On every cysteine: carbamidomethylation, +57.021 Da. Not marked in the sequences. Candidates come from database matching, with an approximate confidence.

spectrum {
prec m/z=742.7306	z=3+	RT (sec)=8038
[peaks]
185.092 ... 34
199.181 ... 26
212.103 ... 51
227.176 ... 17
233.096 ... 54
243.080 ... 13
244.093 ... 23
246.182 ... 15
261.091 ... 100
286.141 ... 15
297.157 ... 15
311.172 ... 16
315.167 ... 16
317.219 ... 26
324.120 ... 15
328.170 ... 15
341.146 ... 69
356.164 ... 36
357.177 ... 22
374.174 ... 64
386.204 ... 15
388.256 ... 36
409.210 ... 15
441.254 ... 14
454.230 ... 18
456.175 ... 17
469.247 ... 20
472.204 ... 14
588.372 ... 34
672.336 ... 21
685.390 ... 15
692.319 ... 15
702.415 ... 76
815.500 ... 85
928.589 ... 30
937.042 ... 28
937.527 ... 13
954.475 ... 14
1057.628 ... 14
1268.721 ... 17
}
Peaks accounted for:
  246.182 y2 +VK
  317.219 y3 +A
  388.256 y4 +A
  588.372 y6 +SL
  702.415 y7 +N
  815.500 y8 +L
  928.589 y9 +L
  1057.628 y10 +E
  1268.721 y12 +PN
  261.091 b2 +EM
  374.174 b3 +L
  685.390 y7-NH3
  243.080 b2-H2O
  356.164 b3-H2O
  469.247 b4-H2O
  233.096 a2
  199.181 int LI-CO
  212.103 int PN
  227.176 int LI
  244.093 int NE
  286.141 int DGI
  297.157 int LNS-H2O
  315.167 int LNS
  341.146 int PNE
  357.177 int NEL
  386.204 int NSLA
  454.230 int PNEL
  456.175 int DPNE
Possible identities:
1. EMLIADGIDPNELLNSLAAVK, very strong
Monoisotopic mass: 2225.1613 Da | Precursor error: +3.9 ppm | Matched intensity: 81% | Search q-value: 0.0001 | Measured neutral mass: 2225.170 Da

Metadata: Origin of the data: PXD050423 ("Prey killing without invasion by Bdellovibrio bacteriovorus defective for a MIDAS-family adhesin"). Sample details: organism: Escherichia coli prey with Bdellovibrio bacteriovorus predator; strain: B. bacteriovorus HD100 Δbd0875 on E. coli S17-1; material: empty bdelloplasts enriched by Percoll gradient; genotype: predator deletion of bd0875 (MIDAS adhesin). The digesting enzyme was trypsin. The peptide ions were fragmented by HCD; the mass spectrometer was Q Exactive.